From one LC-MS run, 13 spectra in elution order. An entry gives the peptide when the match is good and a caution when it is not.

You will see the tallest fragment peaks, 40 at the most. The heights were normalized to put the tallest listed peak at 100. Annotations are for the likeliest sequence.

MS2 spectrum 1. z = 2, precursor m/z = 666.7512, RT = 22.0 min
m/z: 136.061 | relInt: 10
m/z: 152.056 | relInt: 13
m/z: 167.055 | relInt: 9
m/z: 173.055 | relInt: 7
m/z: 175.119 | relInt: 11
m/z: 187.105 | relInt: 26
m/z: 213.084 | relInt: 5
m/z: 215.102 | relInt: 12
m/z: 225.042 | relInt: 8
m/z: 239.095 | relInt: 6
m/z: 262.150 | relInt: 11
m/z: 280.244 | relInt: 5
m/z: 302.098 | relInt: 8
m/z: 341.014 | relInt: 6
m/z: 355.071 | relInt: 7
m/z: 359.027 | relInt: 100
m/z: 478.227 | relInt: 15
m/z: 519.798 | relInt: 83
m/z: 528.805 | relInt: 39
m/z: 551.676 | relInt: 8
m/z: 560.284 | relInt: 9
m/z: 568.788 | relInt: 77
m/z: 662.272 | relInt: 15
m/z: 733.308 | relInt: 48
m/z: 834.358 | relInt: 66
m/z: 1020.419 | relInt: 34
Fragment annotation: y1 +R 175.119 | y2 +S 262.150 | y4 +SE 478.227 | b2 +VD 215.102 | y6-H3PO4 662.272 | y7-H3PO4 733.308 | y8-H3PO4 834.358 | y10-H3PO4 1020.419 | a2 187.105 | int(DGE) 302.098
First choice: VDGETAS[Phospho]DSESR (high)
Modified residues: phosphorylation on S7; Mass error: +0.0 ppm; Protein: Phosphatidate cytidylyltransferase 2 (CDS2, O95674)

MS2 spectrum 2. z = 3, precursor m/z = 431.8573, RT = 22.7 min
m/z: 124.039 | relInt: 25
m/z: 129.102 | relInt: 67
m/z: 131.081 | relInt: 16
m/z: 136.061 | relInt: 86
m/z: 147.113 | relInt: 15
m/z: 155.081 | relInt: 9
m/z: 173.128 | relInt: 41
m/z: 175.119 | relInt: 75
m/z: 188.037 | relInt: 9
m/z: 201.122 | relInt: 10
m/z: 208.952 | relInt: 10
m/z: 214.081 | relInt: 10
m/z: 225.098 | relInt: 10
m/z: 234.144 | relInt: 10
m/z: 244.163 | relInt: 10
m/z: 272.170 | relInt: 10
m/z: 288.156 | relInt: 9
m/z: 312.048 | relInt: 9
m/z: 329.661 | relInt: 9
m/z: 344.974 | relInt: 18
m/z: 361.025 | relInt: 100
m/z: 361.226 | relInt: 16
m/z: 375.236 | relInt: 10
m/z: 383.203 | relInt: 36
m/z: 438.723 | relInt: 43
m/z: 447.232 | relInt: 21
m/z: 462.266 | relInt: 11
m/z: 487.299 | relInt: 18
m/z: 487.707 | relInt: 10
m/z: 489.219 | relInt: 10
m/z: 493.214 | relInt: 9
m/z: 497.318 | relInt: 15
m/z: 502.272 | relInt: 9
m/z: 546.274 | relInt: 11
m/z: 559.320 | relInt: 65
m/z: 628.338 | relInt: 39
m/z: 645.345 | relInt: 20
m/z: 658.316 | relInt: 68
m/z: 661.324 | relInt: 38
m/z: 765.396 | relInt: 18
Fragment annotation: y1 +R 175.119 | y3 +SL 375.236 | y4 +S 462.266 | y5 +P 559.320 | y6-H3PO4 628.338 | y7-H3PO4 765.396 | y7-H3PO4++ 383.203 | y8-H3PO4++ 447.232 | y8-NH3++ 487.707 | b3-H2O 214.081 | int(SSL) 288.156
First choice: GSSAQHS[Phospho]PSSLR (high)
Modified residues: phosphorylation on S7; Mass error: -0.8 ppm; Protein: Endonuclease/exonuclease/phosphatase family domain-containing protein 1 (EEPD1, Q7L9B9)

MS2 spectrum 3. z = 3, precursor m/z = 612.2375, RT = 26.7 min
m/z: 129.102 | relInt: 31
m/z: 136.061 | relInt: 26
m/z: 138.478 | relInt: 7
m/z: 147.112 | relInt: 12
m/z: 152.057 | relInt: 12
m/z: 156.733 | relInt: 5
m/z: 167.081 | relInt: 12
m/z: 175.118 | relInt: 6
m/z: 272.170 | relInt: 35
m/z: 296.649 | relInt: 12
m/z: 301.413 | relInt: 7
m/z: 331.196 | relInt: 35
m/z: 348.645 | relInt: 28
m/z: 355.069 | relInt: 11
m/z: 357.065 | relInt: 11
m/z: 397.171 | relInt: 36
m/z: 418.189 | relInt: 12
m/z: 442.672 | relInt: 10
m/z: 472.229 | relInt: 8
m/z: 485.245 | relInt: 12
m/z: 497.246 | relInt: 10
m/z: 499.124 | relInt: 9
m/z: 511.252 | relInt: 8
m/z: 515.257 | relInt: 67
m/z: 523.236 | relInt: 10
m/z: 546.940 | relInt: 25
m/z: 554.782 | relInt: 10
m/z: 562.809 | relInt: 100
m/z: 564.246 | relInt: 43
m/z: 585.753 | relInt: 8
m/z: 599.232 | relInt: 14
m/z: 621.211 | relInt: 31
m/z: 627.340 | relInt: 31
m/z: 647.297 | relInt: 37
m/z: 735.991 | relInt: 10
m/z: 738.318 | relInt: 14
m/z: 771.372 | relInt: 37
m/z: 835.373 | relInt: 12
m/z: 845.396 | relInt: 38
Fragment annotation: y1 +R 175.118 | y6 738.318 | y7 +P 835.373 | y7++ 418.189 | y7-CH4SO 771.372 | b5-H3PO4 621.211
First choice: RNS[Phospho]NS[Phospho]PPSPSSM[Oxidation]NQR (low); else RNSNS[Phospho]PPS[Phospho]PSSM[Oxidation]NQR (very low)
Protein: Interferon regulatory factor 2-binding protein 2 (IRF2BP2, Q7Z5L9)

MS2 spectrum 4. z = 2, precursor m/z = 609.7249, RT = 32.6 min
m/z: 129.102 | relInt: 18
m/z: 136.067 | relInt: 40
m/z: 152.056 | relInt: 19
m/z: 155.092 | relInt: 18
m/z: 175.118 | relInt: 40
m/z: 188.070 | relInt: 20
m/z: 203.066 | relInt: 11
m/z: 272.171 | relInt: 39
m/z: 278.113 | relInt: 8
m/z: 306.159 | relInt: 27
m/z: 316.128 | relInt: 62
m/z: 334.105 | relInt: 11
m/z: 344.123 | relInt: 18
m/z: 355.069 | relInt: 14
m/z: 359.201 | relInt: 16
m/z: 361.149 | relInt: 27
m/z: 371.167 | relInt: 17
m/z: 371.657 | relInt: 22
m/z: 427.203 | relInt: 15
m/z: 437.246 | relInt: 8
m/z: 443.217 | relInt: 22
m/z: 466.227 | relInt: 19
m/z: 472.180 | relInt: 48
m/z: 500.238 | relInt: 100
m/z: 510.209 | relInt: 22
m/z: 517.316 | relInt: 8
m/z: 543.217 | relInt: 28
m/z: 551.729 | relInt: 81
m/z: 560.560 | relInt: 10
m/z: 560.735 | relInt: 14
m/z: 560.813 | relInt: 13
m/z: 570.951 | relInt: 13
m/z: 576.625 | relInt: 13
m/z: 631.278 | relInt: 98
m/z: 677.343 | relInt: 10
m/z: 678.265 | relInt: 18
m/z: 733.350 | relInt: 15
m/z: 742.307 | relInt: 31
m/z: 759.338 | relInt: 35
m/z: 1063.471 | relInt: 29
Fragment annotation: y1 +R 175.118 | y2 +M 306.159 | y3 +H 443.217 | y4 +G 500.238 | y5 +M 631.278 | y6 +Q 759.338 | y6-NH3 742.307 | y6-NH3++ 371.657 | parent-H3PO4++ 560.735
First choice: ES[Phospho]YQMGHMR (fairly high); else ESY[Phospho]QMGHMR (very low)
Modified residues: phosphorylation on S2; Mass error: -0.5 ppm; Protein: Disintegrin and metalloproteinase domain-containing protein 10 (ADAM10, O14672)

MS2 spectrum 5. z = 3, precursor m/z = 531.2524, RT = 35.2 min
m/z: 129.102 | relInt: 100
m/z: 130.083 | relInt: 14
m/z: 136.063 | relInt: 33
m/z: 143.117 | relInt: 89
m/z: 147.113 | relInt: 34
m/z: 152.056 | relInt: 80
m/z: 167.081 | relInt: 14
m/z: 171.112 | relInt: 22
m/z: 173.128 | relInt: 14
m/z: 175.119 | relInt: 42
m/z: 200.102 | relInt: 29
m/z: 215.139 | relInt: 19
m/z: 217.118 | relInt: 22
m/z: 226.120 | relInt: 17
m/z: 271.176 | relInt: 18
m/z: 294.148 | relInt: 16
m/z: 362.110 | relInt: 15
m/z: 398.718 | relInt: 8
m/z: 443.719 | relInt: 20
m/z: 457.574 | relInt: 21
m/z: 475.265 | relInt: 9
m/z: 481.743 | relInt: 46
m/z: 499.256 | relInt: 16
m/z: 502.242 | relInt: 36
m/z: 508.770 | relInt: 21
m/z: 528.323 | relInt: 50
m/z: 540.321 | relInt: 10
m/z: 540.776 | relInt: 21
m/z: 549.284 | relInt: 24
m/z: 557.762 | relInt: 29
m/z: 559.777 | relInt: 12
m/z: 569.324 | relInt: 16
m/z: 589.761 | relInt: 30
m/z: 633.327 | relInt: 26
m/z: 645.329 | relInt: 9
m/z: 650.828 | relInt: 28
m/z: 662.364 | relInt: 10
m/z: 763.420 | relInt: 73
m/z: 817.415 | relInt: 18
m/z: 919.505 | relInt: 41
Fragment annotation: y1 +K 147.113 | y2 +M[Oxidation] 294.148 | y5 +PIE 633.327 | y7 +PS 817.415 | y10++ +PPS[Phospho] 589.761 | b2 +AV 171.112 | y1-H2O 129.102 | y5-CH4SO 569.324 | y8-H3PO4++ 443.719 | y10-H3PO4++ 540.776 | y10-CH4SO++ 557.762 | a2 143.117 | int(PPS[Phospho]) 362.110
First choice: AVDKPPS[Phospho]PSPIEM[Oxidation]K (fairly high)
Modified residues: phosphorylation on S7 and oxidation on M13; Mass error: -0.7 ppm; Protein: BCL11 transcription factor A (BCL11A, Q9H165)

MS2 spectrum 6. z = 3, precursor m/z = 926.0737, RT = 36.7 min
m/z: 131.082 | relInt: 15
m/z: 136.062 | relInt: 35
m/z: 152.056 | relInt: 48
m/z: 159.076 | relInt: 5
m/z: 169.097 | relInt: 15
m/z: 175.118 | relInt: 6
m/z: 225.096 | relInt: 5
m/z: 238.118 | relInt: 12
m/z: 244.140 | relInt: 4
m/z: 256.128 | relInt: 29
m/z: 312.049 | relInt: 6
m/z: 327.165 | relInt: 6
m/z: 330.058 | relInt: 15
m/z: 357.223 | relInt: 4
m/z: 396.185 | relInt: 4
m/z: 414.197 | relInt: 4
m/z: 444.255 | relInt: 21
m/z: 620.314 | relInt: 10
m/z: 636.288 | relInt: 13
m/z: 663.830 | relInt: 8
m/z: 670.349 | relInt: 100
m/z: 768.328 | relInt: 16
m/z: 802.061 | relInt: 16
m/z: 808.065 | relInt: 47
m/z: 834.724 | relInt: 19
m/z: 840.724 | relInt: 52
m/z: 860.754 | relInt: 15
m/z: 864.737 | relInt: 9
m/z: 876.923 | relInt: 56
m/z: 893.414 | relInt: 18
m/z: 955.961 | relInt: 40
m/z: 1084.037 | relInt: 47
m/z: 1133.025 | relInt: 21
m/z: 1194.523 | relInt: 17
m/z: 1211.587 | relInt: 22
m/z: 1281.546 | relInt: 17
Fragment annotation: y1 +R 175.118 | y6 768.328 | b2 +SA 159.076 | b3 +P 256.128 | b4 +A 327.165 | b5 +S 414.197 | y2-H3PO4 244.140 | y3-H3PO4 357.223 | y4-H3PO4 444.255 | y6-H3PO4 670.349 | y12-H3PO4 1281.546 | y22-H3PO4++ 1133.025 | b3-H2O 238.118 | b5-H2O 396.185 | b21-H3PO4++ 955.961 | a2 131.082 | parent-H3PO4+++ 893.414 | int(AP) 169.097 | int(HS) 225.096
First choice: SAPASPNHAGVLSAHSSGAQT[Phospho]PESLS[Phospho]R (low); else SAPASPNHAGVLSAHSSGAQT[Phospho]PES[Phospho]LSR (very low)
Protein: Forkhead box protein K2 (FOXK2, Q01167)

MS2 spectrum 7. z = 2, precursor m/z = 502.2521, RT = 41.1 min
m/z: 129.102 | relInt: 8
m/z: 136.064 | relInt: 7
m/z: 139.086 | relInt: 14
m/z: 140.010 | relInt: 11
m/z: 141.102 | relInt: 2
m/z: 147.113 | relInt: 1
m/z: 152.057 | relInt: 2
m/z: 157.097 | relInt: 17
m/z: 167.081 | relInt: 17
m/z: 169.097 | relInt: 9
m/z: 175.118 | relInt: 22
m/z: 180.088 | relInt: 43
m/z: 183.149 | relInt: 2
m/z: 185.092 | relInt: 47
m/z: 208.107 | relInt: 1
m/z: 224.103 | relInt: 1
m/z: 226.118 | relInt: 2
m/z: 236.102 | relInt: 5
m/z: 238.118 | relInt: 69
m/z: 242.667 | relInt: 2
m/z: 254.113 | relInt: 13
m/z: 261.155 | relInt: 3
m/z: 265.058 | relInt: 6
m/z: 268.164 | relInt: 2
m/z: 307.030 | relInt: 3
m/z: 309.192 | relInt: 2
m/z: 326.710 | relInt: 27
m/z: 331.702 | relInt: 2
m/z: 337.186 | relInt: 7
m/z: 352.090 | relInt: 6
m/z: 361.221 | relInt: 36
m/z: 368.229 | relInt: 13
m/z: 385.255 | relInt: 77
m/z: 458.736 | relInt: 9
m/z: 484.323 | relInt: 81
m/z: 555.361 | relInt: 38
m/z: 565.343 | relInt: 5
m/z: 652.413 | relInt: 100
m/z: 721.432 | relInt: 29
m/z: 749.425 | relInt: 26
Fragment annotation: y1 +R 175.118 | y3 +PL 385.255 | y4 +V 484.323 | y4++ 242.667 | y5 +A 555.361 | y6 +P 652.413 | y6++ 326.710 | y8++ +PS[Phospho] 458.736 | b2 +SP 185.092 | b3 +S[Phospho] 352.090 | y3-NH3 368.229 | y7-H3PO4 721.432 | y7-H3PO4++ 361.221 | b2-H2O 167.081 | b3-H3PO4 254.113 | a2 157.097 | int(PA-CO) 141.102 | int(PA) 169.097 | int(PS[Phospho]) 265.058 | int(PAV) 268.164
First choice: SPS[Phospho]PAVPLR (high)
Modified residues: phosphorylation on S3; Mass error: -0.3 ppm; Protein: Nuclear factor related to kappa-B-binding protein (NFRKB, Q6P4R8)

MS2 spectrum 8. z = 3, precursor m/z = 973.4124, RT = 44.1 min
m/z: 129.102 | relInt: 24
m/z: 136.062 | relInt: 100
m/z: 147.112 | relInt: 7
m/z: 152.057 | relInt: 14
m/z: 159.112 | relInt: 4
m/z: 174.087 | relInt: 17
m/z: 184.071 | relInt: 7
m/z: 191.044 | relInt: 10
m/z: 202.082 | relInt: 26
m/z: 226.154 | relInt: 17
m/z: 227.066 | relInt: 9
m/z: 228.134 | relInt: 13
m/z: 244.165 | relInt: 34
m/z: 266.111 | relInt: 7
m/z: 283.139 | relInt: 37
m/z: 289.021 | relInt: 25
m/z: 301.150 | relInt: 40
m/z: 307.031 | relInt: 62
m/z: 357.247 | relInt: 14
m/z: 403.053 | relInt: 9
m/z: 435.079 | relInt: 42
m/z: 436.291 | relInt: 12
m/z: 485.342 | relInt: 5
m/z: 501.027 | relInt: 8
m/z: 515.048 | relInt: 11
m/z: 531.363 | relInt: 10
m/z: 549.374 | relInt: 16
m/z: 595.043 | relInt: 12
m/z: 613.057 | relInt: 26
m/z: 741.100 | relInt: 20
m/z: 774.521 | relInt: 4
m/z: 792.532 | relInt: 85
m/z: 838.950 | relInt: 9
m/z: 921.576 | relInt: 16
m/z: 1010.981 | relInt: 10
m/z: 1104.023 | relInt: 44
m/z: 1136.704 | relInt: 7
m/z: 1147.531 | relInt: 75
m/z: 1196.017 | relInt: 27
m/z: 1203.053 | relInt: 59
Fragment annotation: y1 +K 147.112 | y2 +P 244.165 | y3 +L 357.247 | y4 +K 485.342 | y7 +PPI 792.532 | y8 +E 921.576 | y10 +SK 1136.704 | b2 +NS 202.082 | b3 +V 301.150 | y1-H2O 129.102 | y2-H2O 226.154 | b2-H2O 184.071 | b3-H2O 283.139 | a2 174.087 | int(PPIK) 436.291 | int(PPIKL) 549.374
First choice: NSVQS[Phospho]GES[Phospho]DSDEEEESKEPPIKLPK (very low); else NSVQSGES[Phospho]DS[Phospho]DEEEESKEPPIKLPK (very low); else NSVQS[Phospho]GESDS[Phospho]DEEEESKEPPIKLPK (very low); else NSVQSGES[Phospho]DSDEEEES[Phospho]KEPPIKLPK (very low)

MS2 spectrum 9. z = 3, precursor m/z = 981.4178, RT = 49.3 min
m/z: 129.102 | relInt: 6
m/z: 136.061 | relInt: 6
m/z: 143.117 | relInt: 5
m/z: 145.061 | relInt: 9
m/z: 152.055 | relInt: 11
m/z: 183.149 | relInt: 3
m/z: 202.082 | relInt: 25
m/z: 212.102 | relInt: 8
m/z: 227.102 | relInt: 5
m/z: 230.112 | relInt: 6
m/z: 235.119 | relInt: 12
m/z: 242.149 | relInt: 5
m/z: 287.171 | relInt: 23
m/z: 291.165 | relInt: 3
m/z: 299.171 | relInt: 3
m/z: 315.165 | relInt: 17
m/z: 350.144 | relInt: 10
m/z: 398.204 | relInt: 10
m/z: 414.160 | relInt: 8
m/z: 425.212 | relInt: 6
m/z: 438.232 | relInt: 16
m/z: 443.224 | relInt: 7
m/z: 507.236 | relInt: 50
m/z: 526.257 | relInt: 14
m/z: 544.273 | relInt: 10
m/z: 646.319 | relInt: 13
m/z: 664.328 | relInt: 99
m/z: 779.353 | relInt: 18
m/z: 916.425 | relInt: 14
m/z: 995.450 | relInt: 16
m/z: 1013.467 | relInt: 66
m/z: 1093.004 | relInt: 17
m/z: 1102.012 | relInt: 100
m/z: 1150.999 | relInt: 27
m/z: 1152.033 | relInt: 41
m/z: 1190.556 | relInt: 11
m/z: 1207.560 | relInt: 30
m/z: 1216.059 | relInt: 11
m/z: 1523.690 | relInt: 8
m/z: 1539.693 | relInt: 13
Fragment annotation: y3 +GSK 291.165 | y4 +F 438.232 | y6 +PE 664.328 | y7 +D 779.353 | y9 +PH 1013.467 | y9++ 507.236 | b2 +SG 145.061 | b3 +G 202.082 | b4 +L 315.165 | b5 +Q 443.224 | b6 +T 544.273 | y1-H2O 129.102 | y6-H2O 646.319 | y9-H2O 995.450 | y20-H3PO4++ 1150.999 | b5-H2O 425.212 | b6-H2O 526.257 | a4 287.171 | int(QT-H2O) 212.102 | int(PE) 227.102 | int(QT) 230.112 | int(PH) 235.119 | int(LQ) 242.149 | int(GLQ) 299.171 | int(PHD) 350.144
First choice: SGGLQTPEC[Carbamidomethyl]LS[Phospho]REGS[Phospho]PIPHDPEFGSK (fairly high)
Modified residues: carbamidomethylation on C9, phosphorylation on S11 and phosphorylation on S15; Mass error: -1.3 ppm; Protein: Forkhead box protein K1 (FOXK1, P85037)

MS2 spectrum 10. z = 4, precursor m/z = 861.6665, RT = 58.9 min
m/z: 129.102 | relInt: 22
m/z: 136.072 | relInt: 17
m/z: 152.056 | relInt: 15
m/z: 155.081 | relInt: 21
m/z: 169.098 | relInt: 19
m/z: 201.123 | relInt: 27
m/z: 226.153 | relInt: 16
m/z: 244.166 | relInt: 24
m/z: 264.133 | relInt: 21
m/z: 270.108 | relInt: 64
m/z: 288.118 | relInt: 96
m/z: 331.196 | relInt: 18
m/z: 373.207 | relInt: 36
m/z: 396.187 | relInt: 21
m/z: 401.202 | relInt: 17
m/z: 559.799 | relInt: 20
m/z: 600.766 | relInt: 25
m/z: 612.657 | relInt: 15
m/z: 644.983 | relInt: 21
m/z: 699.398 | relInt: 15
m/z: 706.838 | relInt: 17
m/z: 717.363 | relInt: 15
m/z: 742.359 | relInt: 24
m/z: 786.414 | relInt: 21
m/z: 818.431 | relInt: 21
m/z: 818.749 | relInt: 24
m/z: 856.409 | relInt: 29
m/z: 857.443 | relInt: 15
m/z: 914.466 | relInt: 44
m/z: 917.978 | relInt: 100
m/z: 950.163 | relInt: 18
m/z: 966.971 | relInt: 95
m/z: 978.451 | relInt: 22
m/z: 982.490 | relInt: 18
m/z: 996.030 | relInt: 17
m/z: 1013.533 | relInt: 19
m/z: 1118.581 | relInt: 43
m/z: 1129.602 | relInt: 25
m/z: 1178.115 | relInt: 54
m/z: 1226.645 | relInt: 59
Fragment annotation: y2 +PK 244.166 | y3 +S 331.196 | y7 699.398 | y11 1118.581 | y11++ 559.799 | y17++ 966.971 | y17+++ 644.983 | b3 +ATD 288.118 | b4 +I 401.202 | y1-H2O 129.102 | y2-H2O 226.153 | y17-H3PO4++ 917.978 | y19-H3PO4++ 996.030 | y22-H3PO4++ 1129.602 | y24-H3PO4++ 1226.645 | b2-H2O 155.081 | b3-H2O 270.108 | a4 373.207 | int(PA) 169.098
First choice: ATDIPASAS[Phospho]PPPVAGVPFFKQS[Phospho]PGHQSPLASPK (medium); else ATDIPAS[Phospho]ASPPPVAGVPFFKQS[Phospho]PGHQSPLASPK (very low)
Protein: Zinc finger protein 687 (ZNF687, Q8N1G0)

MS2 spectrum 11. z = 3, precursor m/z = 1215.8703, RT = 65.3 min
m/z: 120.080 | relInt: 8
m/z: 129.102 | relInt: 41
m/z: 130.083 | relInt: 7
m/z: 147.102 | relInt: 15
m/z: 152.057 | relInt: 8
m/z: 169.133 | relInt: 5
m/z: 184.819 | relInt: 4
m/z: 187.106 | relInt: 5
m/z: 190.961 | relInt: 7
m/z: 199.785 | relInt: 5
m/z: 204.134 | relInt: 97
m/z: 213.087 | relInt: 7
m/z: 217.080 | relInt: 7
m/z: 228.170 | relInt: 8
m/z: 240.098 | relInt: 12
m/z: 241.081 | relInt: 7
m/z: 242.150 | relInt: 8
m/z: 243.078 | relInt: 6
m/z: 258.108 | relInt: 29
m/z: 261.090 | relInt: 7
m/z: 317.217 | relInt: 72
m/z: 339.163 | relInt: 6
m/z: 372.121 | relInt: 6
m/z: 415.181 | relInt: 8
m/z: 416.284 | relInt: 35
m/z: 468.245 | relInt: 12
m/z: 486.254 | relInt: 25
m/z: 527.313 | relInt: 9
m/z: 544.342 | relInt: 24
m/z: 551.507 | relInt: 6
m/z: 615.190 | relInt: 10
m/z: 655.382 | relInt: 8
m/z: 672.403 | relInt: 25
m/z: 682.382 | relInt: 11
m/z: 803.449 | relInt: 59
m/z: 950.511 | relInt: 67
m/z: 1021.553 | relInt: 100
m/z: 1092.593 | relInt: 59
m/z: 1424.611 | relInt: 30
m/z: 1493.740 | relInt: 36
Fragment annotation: y2 +GK 204.134 | y3 +I 317.217 | y4 +V 416.284 | y5 +Q 544.342 | y6 +Q 672.403 | y7 +M 803.449 | y8 +F 950.511 | y9 +A 1021.553 | y10 +A 1092.593 | y14 1493.740 | b2 +VK 228.170 | b4 +EE 486.254 | b6 +PV 682.382 | y1-H2O 129.102 | y2-NH3 187.106 | y5-NH3 527.313 | y6-NH3 655.382 | b4-H2O 468.245 | b13-H3PO4 1424.611 | int(ES) 217.080 | int(QE-H2O) 240.098 | int(QI) 242.150 | int(EM-H2O) 243.078 | int(QE) 258.108 | int(EM) 261.090 | immonium F 120.080
First choice: VKEEPVDS[Phospho]DEDAQIQEMESGEQAAFMQQVIGK (fairly high)
Modified residues: phosphorylation on S8; Mass error: -0.2 ppm

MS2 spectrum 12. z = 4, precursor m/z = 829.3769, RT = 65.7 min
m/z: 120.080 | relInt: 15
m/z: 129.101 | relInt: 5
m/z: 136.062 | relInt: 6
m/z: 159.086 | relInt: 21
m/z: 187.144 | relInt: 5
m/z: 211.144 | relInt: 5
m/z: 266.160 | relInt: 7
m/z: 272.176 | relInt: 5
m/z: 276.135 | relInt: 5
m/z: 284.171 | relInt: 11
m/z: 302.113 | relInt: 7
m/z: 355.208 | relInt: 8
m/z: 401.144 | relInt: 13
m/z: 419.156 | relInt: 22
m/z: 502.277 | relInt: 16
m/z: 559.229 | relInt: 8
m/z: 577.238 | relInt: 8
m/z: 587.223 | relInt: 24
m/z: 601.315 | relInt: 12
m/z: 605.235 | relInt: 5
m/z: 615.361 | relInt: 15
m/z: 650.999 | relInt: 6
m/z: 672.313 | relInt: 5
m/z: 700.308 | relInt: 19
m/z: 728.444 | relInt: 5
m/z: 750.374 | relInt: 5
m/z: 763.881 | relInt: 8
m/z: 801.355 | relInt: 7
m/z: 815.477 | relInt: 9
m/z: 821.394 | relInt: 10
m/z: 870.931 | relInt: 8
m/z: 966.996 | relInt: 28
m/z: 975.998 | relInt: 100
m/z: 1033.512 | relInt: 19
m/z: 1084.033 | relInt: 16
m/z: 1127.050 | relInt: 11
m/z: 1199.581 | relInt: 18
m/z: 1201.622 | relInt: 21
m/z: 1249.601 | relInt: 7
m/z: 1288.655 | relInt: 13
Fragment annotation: y2 +HK 284.171 | y3 +A 355.208 | y4 +F 502.277 | y5 +L 615.361 | y6 +L 728.444 | y7 +S 815.477 | y11 1201.622 | y11++ 601.315 | y12 +S 1288.655 | y14++ +HT 763.881 | y15++ +D 821.394 | y16++ +V 870.931 | y18++ +PL 975.998 | y18+++ 650.999 | y19++ +D 1033.512 | y20++ +T 1084.033 | y23++ +GSS 1199.581 | y1-H2O 129.101 | y2-H2O 266.160 | y18-H2O++ 966.996 | b4-H3PO4 419.156 | b5-H3PO4 605.235 | int(PL) 211.144 | int(DW) 302.113 | immonium F 120.080
First choice: SS[Phospho]FDWLTGSSTDPLVDHTSPSSDSLLFAHK (medium); else S[Phospho]SFDWLTGSSTDPLVDHTSPSSDSLLFAHK (very low)
Protein: DNA-dependent protein kinase catalytic subunit (PRKDC, P78527)

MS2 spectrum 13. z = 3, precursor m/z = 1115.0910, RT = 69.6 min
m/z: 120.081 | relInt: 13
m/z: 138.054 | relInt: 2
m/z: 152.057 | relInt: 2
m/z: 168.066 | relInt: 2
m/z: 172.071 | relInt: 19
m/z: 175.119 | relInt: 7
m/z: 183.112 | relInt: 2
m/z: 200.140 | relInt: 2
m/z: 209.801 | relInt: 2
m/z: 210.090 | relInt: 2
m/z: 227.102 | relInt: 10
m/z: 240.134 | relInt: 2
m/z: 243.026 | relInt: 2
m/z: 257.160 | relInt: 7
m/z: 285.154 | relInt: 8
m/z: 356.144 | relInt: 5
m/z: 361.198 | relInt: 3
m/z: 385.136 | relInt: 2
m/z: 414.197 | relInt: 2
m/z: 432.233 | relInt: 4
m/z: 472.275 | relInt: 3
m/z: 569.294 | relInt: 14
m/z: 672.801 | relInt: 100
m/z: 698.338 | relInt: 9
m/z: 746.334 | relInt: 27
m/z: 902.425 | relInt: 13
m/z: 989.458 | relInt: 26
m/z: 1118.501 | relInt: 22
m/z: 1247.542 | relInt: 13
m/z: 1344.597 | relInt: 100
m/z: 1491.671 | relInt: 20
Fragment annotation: y1 +R 175.119 | y2 +W 361.198 | y3 +A 432.233 | y4 +H 569.294 | y5 +E 698.338 | y7 +GF 902.425 | y8 +S 989.458 | y9 +E 1118.501 | y10 +E 1247.542 | y11 +P 1344.597 | y11++ 672.801 | y12 +F 1491.671 | y12++ 746.334 | b2 +GN 172.071 | b3 +I 285.154 | b4 +E 414.197 | a3 257.160 | int(PE) 227.102 | int(PEE) 356.144 | immonium F 120.081
First choice: GNIETS[Phospho]S[Phospho]EDEDDTADLFPEESGFEHAWR (very low); else GNIET[Phospho]SS[Phospho]EDEDDTADLFPEESGFEHAWR (very low); else GNIET[Phospho]S[Phospho]SEDEDDTADLFPEESGFEHAWR (very low); else GNIETS[Phospho]SEDEDDT[Phospho]ADLFPEESGFEHAWR (very low)

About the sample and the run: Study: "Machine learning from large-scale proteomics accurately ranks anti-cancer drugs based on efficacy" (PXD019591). Sample: Homo sapiens. Sample conditions: material: cancer cell line. Peptides were generated by digestion with trypsin. Acquisition instrument: Q Exactive Plus.